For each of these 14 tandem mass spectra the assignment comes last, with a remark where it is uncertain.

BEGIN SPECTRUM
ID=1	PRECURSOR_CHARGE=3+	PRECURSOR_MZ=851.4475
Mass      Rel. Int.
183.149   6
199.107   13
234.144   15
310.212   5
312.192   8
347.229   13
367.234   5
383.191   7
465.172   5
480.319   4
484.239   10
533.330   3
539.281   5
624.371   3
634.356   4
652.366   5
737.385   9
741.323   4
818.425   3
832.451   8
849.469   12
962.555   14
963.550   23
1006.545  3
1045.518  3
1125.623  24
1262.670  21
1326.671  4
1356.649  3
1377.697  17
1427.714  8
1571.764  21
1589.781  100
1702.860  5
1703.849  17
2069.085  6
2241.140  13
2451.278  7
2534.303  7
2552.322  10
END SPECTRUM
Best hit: unknown

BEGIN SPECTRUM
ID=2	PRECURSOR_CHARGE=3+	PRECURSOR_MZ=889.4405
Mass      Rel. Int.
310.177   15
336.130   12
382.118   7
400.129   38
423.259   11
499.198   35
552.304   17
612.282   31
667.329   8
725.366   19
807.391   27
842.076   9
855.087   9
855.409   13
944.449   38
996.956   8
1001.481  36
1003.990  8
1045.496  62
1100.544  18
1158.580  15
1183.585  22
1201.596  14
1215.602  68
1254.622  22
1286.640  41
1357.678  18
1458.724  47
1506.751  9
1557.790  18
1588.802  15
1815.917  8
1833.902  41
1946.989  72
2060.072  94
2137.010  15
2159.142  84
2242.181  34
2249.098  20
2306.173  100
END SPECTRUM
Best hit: KSFAGMFAYVSN[+0.9840]RIPEISDELYK (low, 55%); alternatively another sequence or form (low, 45%)
Annotated peaks: y2 (310.177) | y3 (423.259) | y4 (552.304) | y5 (667.329)

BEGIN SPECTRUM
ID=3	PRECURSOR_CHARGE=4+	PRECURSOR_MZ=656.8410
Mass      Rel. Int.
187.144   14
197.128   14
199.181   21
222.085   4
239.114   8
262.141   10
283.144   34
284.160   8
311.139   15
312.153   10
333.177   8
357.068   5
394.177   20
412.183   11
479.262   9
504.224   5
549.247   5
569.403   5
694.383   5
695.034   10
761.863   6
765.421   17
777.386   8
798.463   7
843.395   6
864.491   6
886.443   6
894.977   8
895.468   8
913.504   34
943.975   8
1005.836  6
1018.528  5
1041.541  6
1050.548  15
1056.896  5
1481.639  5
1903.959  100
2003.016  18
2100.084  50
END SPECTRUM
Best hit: FYTIPVN[+0.9840]GGNATEIKDTKDILADK (moderate, 70%); alternatively FYTIPVNGGN[+0.9840]ATEIKDTKDILADK (very low, 15%); alternatively another sequence or form (very low, 15%)
Same sequence; the site is what is uncertain.
Annotated peaks for the first candidate: y2 (262.141) | y3 (333.177) | y9 (1018.528) | y17++ (894.977) | y18 (1903.959) | y19 (2003.016) | y20 (2100.084) | y20++ (1050.548) | b2 (311.139) | b3 (412.183) | y17-NH3++ (886.443) | y18-NH3++ (943.975) | y20-H2O++ (1041.541) | b3-H2O (394.177) | a2 (283.144) | internal-PV (197.128) | internal-PVN[+0.9840] (312.153)

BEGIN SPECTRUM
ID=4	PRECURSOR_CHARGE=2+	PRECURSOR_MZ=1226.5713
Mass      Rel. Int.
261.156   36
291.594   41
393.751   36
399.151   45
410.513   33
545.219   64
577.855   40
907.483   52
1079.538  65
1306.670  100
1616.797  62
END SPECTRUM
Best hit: DTEQAQYYFVQGN[+0.9840]AYLDLANK (high, 85%); alternatively another sequence or form (very low, 15%)
Annotated peaks: y2 (261.156) | y8 (907.483) | y10 (1079.538) | y12 (1306.670) | y14 (1616.797) | b5 (545.219)

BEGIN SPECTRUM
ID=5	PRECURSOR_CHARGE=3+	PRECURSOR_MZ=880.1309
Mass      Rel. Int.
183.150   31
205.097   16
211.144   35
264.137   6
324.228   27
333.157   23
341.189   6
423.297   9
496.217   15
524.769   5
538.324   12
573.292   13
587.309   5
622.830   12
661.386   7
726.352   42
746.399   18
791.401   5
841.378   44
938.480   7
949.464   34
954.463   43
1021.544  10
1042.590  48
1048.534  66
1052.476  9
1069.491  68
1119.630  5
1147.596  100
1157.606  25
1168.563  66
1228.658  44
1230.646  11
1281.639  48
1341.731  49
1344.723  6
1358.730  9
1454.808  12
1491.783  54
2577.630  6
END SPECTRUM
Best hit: SKGEELFTGVVPILVDLDGDVNGHK (moderate, 75%); alternatively another sequence or form (very low, 25%)
Annotated peaks: y3 (341.189) | y7 (726.352) | y8 (841.378) | y9 (954.463) | y10 (1069.491) | y11 (1168.563) | y12 (1281.639) | y14 (1491.783) | y14++ (746.399) | b7 (791.401) | b9 (949.464) | b10 (1048.534) | b10++ (524.769) | b11 (1147.596) | b12++ (622.830) | y10-NH3 (1052.476) | internal-PI-CO (183.150) | internal-PI (211.144) | internal-PIL (324.228) | internal-VPIL (423.297) | internal-PILVD (538.324)

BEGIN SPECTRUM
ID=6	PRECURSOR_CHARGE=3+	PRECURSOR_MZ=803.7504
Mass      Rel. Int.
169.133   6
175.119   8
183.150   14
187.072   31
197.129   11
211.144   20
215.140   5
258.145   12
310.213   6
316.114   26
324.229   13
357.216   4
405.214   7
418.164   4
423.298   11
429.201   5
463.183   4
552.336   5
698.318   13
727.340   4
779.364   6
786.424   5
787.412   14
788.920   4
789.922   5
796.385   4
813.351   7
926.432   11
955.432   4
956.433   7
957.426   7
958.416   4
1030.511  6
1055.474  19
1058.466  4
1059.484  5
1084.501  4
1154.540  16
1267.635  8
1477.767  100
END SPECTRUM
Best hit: GEELFTGVVPILVELDGDANGHK (moderate, 75%); alternatively another sequence or form (very low, 25%)
Annotated peaks: y7 (698.318) | y8 (813.351) | y9 (926.432) | y10 (1055.474) | y11 (1154.540) | y12 (1267.635) | y14 (1477.767) | y15++ (788.920) | b2 (187.072) | b3 (316.114) | b4 (429.201) | internal-VP-CO (169.133) | internal-PI-CO (183.150) | internal-VP (197.129) | internal-PI (211.144) | internal-TGV (258.145) | internal-VPI (310.213) | internal-PIL (324.229) | internal-TGVV (357.216) | internal-FTGV (405.214) | internal-VPIL (423.298) | internal-PILVE (552.336)

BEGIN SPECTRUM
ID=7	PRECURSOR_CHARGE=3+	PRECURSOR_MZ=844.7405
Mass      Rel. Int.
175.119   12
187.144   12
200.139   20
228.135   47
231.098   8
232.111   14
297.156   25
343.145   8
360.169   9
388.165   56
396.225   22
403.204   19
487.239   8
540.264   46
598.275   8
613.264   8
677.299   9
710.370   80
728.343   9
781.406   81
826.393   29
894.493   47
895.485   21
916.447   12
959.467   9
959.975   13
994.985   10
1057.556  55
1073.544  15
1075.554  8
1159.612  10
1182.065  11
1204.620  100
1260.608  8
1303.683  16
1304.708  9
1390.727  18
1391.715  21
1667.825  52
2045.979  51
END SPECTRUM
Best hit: [+57.0215]-LGC[+57.0215]VGASYGGYSVFYLAGIHNNR (moderate, 70%); alternatively another sequence or form (very low, 30%)
Annotated peaks: y1 (175.119) | y3 (403.204) | y4 (540.264) | y6 (710.370) | y7 (781.406) | y8 (894.493) | y9 (1057.556) | y10 (1204.620) | y11 (1303.683) | y12 (1390.727) | y15 (1667.825) | y17++ (959.467) | y18++ (994.985) | y19 (2045.979) | b2 (228.135) | b3 (388.165) | b4 (487.239) | a2 (200.139) | a3 (360.169) | y17++ M+1 (959.975)

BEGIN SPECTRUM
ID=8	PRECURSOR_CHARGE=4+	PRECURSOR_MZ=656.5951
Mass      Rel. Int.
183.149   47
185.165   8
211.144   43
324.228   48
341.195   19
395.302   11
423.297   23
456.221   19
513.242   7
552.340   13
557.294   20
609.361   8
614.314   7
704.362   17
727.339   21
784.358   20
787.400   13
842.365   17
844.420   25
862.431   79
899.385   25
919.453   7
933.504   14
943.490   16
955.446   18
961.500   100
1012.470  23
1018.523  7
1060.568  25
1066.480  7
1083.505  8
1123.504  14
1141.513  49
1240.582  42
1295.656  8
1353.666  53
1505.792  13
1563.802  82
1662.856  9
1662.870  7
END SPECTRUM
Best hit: unidentified

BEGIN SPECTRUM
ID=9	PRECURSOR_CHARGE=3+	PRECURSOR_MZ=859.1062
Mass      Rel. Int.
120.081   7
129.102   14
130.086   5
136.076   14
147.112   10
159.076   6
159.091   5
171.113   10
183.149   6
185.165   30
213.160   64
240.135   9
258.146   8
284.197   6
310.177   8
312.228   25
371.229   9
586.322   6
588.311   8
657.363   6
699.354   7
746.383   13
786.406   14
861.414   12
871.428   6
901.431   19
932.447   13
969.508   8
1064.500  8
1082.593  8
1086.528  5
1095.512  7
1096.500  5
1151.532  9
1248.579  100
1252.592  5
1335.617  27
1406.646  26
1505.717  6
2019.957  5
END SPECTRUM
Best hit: RNTLVN[+0.9840]GGGVILEGVYADGTPNTTR (moderate, 75%); alternatively RN[+0.9840]TLVNGGGVILEGVYADGTPNTTR (very low, 15%)
Same sequence; the site is what is uncertain.
Annotated peaks for the first candidate: y5 (588.311) | y7 (746.383) | y8 (861.414) | y9 (932.447) | y10 (1095.512) | b10 (969.508) | b11 (1082.593) | imm(Y) (136.076)

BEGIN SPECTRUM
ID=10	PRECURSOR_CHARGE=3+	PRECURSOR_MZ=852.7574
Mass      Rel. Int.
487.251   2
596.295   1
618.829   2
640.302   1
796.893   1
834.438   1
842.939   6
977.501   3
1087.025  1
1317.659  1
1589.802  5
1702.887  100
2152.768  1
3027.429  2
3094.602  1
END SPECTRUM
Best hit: unidentified

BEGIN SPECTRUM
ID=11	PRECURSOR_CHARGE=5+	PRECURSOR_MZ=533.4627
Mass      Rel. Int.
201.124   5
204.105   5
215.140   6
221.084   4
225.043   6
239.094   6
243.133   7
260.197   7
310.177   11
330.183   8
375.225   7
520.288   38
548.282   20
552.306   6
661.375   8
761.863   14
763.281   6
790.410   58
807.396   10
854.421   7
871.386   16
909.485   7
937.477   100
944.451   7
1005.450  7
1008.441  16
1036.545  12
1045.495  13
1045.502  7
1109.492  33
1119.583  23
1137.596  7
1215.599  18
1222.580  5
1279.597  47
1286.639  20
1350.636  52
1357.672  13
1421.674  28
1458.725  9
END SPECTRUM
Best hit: none found

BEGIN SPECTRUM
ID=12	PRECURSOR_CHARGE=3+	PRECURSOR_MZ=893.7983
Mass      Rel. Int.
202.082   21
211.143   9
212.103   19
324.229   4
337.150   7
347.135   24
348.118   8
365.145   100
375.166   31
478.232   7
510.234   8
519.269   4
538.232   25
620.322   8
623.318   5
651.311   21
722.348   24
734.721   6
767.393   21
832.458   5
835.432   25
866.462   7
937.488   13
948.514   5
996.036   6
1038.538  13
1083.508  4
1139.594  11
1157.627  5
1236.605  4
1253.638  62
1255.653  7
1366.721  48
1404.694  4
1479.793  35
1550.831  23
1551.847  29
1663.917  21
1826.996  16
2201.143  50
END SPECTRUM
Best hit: NSYLPNYYIALINTTAVFTEKDK isolated at M+1 (very high, 99%)
Annotated peaks: y4 (519.269) | y5 (620.322) | y6 (767.393) | y7 (866.462) | y8 (937.488) | y9 (1038.538) | y10 (1139.594) | y11 (1253.638) | y12 (1366.721) | y13 (1479.793) | y14 (1550.831) | y15 (1663.917) | y15++ (832.458) | y16 (1826.996) | y19 (2201.143) | y20++ (1157.627) | b2 (202.082) | b3 (365.145) | b4 (478.232) | y11-NH3 (1236.605) | b3-H2O (347.135) | b3-NH3 (348.118) | a3 (337.150) | internal-LP (211.143) | internal-PN (212.103) | internal-PNY (375.166) | internal-PNYY (538.232) | internal-PNYYI (651.311) | internal-PNYYIA (722.348) | y14 M+1 (1551.847)

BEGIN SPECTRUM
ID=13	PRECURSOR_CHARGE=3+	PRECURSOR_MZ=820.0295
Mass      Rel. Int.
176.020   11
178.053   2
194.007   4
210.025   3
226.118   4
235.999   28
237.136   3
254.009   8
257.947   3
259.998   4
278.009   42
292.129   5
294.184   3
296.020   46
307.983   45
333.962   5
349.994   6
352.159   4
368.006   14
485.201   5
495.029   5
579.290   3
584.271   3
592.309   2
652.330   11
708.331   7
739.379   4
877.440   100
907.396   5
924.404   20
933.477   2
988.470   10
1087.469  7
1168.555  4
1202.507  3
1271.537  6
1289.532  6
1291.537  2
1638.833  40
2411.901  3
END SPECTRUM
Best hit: VHDINESEYN[+0.9840]SYQPQSGDVFK isolated at M+1 (high, 85%); alternatively another sequence or form (very low, 15%)
Annotated peaks: y2 (294.184) | y6 (652.330) | y8 (877.440) | y10 (1168.555) | b2 (237.136) | b3 (352.159) | b5 (579.290) | b6 (708.331) | b8 (924.404) | b9 (1087.469) | b10 (1202.507) | b11 (1289.532) | y9-NH3 (988.470) | b8-NH3 (907.396) | b11-H2O (1271.537) | internal-PQSGD (485.201) | internal-PQSGDV (584.271)

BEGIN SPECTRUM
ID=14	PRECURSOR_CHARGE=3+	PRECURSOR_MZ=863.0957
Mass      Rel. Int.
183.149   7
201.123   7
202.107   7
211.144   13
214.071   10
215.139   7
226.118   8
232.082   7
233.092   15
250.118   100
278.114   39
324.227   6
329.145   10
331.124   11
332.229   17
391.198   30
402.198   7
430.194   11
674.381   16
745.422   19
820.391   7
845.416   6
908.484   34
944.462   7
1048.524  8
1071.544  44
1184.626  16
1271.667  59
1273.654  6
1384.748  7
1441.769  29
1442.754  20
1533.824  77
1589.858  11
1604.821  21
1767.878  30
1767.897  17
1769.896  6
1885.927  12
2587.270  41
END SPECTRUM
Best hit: NYLTDNVYYGISLYYANLDK[+57.0215]K (moderate, 65%); alternatively another sequence or form (very low, 35%)
Annotated peaks: y2 (332.229) | y5 (674.381) | y6 (745.422) | y7 (908.484) | y8 (1071.544) | y9 (1184.626) | y10 (1271.667) | y11 (1384.748) | y12 (1441.769) | y13 (1604.821) | y14 (1767.897) | y17++ (1048.524) | b2 (278.114) | b3 (391.198) | b7 (820.391) | a2 (250.118) | precursor (2587.270) | internal-IS (201.123) | internal-LT (215.139) | internal-DNV (329.145) | internal-TDN (331.124) | internal-TDNV (430.194)

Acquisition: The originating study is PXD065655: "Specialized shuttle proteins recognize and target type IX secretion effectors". The sample is from Flavobacterium johnsoniae. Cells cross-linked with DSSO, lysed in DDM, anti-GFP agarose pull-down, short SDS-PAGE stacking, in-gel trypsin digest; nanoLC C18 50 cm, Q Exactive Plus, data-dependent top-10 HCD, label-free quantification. Cleavage enzyme: trypsin. Spectra from Q Exactive Plus. Fragments with a clear isotope pattern were recalculated as singly charged ions.